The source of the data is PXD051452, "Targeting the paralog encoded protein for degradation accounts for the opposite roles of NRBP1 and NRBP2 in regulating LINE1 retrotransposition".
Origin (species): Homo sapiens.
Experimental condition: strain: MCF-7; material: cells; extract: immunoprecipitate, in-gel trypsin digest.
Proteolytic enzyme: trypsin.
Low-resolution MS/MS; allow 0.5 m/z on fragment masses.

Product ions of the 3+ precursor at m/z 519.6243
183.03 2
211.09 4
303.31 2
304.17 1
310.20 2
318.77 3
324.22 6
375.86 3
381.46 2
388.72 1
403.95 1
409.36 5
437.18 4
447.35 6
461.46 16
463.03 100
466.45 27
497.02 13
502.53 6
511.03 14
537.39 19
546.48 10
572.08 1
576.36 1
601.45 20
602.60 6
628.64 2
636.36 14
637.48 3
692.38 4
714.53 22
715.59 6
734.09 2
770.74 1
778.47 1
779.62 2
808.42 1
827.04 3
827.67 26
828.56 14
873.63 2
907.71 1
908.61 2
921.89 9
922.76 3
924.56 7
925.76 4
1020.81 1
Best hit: LGFHLPLE[+14.0157]VAYQR
Estimated confidence: uncertain
Next best: none
Neutral mass: 1555.851 Da
Ion assignments: {"y2": 303.31, "y3": 466.45, "y4": 537.39, "y5": 636.36, "y5^2+": 318.77, "y6": 779.62, "y11^3+": 463.03, "b8": 921.89, "b8^2+": 461.46, "b9": 1020.81, "b9^2+": 511.03, "b10^2+": 546.48, "y5 13C": 637.48, "b8 13C": 922.76}